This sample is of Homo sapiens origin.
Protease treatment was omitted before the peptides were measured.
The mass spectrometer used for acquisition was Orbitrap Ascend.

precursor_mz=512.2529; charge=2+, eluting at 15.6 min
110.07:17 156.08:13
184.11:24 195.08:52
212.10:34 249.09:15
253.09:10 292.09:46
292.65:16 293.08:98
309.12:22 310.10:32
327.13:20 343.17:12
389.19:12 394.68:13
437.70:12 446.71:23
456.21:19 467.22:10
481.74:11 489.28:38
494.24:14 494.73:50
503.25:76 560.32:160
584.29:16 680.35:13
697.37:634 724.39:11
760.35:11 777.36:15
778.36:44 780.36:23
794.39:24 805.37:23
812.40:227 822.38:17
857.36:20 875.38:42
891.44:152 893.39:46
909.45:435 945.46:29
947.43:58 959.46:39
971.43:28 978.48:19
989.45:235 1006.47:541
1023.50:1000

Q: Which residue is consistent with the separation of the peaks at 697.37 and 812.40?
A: The difference is 115.03, which corresponds to aspartate (D), residue mass 115.03.

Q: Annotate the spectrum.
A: parent (1023.50) | y6 (697.37) | y8 (909.45) | y7 (812.40) | y5 (560.32) | y8-H2O (891.44) | parent-H2O++ (503.25) | b2-NH3 (195.08) | b8-NH3 (875.38) | y4 (489.28) | b2 (212.10) | b3-NH3 (310.10) | y7-H2O (794.39) | a2 (184.11) | b8++ (446.71) | b7 (805.37) | b3-H2O (309.12) | b3 (327.13) | immonium H (110.07) | b7-NH3++ (394.68) | y6-NH3 (680.35) | b8-H2O++ (437.70) | DH internal (253.09)

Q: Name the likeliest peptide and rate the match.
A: NPDHARNSL (confidence 99%)

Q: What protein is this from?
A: Ribonuclease 3 (DROSHA, Q9NRR4), residues 909 to 917.

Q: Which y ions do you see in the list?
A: y4, y5, y6, y7 and y8.